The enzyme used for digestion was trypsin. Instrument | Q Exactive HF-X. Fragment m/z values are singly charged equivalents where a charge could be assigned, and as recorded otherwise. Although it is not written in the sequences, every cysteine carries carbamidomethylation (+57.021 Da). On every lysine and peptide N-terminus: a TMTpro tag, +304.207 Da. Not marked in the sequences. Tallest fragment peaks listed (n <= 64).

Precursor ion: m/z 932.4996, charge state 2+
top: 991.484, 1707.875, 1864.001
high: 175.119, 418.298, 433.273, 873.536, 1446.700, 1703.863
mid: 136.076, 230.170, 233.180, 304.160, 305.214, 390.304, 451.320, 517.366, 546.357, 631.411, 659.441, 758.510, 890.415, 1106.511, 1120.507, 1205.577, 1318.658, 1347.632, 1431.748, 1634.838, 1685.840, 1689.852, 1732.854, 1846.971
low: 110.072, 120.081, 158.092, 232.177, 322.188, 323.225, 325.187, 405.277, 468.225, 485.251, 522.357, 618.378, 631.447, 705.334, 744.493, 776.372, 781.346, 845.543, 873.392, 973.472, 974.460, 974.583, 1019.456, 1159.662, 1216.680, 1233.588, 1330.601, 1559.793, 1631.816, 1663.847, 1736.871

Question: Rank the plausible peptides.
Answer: IVNLTENAGYYFR, 0.99

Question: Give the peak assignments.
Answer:
* 120.08 = imm(F)
* 136.08 = imm(Y)
* 158.09 = y1-NH3
* 175.12 = y1
* 305.21 = intact tag
* 322.19 = y2
* 390.30 = a1
* 418.30 = b1
* 468.23 = y3-NH3
* 485.25 = y3
* 517.37 = b2
* 631.41 = b3
* 705.33 = y5
* 744.49 = b4
* 776.37 = y6
* 845.54 = b5
* 873.39 = y7-NH3
* 890.42 = y7
* 974.58 = b6
* 1019.46 = y8
* 1120.51 = y9
* 1159.66 = b8
* 1216.68 = b9
* 1233.59 = y10
* 1330.60 = y11-NH3
* 1347.63 = y11
* 1446.70 = y12
* 1864.00 = prec